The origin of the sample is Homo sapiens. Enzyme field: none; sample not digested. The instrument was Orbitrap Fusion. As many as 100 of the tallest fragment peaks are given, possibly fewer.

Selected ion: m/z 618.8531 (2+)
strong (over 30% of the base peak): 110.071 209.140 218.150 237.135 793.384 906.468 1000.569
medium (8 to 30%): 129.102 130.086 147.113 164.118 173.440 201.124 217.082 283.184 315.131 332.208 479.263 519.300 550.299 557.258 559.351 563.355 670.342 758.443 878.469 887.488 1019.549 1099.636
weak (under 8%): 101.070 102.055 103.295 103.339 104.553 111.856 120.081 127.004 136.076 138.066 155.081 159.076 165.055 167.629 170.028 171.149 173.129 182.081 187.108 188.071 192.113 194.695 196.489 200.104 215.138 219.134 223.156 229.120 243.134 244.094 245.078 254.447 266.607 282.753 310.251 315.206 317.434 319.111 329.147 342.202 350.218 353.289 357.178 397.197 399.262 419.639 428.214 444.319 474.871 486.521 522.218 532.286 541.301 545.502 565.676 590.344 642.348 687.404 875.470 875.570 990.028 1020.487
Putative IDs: {"HVLEAQDLIAK": "99%"}
Theoretical neutral mass: 1235.6874 Da
Explained intensity: 72%
Cleavages seen: 10 of 10
Precursor neutral mass: 1235.692 Da
Order taken from the database: none
What each peak is: y1+ (147.113), y2+ (218.150), y4+ (444.319), y5+ (559.351), y6+ (687.404), y7+ (758.443), y8+ (887.488), y9+ (1000.569), y10+ (1099.636), b2+ (237.135), b3+ (350.218), b4+ (479.263), b5+ (550.299), b7+ (793.384), b7++ (397.197), b8+ (906.468), b9+ (1019.549), y1-H2O+ (129.102), y1-NH3+ (130.086), y2-NH3+ (201.124), b3-H2O+ (332.208), b5-H2O+ (532.286), a2+ (209.140), a8+ (878.469), internal AQ (200.104), internal LE-CO (215.138), internal DL (229.120), internal LE (243.134), internal QD (244.094), internal AQD (315.131), internal EAQ (329.147), internal VLE (342.202), internal QDL (357.178), internal AQDL (428.214), immonium Q (101.070), immonium E (102.055), immonium H (110.071)